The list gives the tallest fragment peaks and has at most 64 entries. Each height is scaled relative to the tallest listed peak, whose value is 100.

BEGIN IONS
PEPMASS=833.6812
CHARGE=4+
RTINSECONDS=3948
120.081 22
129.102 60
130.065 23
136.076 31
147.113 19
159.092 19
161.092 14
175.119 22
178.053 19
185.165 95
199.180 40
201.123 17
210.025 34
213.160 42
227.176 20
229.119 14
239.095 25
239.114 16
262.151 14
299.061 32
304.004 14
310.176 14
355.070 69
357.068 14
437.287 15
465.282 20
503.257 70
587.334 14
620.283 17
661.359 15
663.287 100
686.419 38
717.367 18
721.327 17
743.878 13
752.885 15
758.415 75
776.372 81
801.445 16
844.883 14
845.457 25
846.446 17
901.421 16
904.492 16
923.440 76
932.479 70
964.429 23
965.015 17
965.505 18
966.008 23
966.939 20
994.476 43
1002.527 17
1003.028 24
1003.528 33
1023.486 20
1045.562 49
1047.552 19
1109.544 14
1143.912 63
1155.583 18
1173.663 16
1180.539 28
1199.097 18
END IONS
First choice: IITHPNFNGNTLDNDIMLIKLSSPATLNSR, carrying a sodium ion in place of a proton (+21.982 Da) at an undetermined site (90%)
Protein: Trypsin (P00761); Location: 78-107; Protein's organism: Sus scrofa
Labelled peaks: 776.372 -> b14++, 758.415 -> y7+, 932.479 -> y9+, 1045.562 -> y10+, 199.180 -> a2+, 845.457 -> y8+, 120.081 -> immonium F, 175.119 -> y1+, 227.176 -> b2+, 1023.486 -> b18++, 465.282 -> b4+, 966.939 -> b17++, 901.421 -> b16++, 1173.663 -> y11+, 661.359 -> y6+, 437.287 -> a4+, 262.151 -> y2+, 587.334 -> y11++, 844.883 -> b15++

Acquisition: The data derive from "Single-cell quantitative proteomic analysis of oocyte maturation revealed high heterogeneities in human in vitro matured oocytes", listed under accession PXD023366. The specimen is from Homo sapiens. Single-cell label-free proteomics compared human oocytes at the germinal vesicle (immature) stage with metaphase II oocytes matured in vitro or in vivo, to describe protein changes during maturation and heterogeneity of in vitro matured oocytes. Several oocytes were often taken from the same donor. Proteins were subjected to digestion with trypsin. Instrument: Q Exactive HF; fragmentation: HCD.